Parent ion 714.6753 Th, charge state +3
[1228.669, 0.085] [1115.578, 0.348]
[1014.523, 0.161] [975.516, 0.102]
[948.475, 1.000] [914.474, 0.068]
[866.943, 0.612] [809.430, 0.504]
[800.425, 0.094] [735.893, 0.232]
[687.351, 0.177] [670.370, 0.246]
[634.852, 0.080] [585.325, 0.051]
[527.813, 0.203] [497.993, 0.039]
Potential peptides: {"DMYDFMAVDRPSTPLIDR": 0.90}
Modified residues: none; Chemical formula: C93H144N24O30S2; Theoretical neutral mass: 2140.9922 Da; Mass error: +5.6 ppm; Bonds covered: 8 of 17; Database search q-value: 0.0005
Fragment assignments: 527.813 -> y9^2, 585.325 -> y10^2, 634.852 -> y11^2, 670.370 -> y12^2, 735.893 -> y13^2, 809.430 -> y14^2, 866.943 -> y15^2, 948.475 -> y16^2, 800.425 -> y14-H2O^2

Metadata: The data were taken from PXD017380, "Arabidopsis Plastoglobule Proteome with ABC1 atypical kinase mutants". Organism of origin: Arabidopsis thaliana. The peptides result from digestion with trypsin. The spectra were recorded on Q Exactive.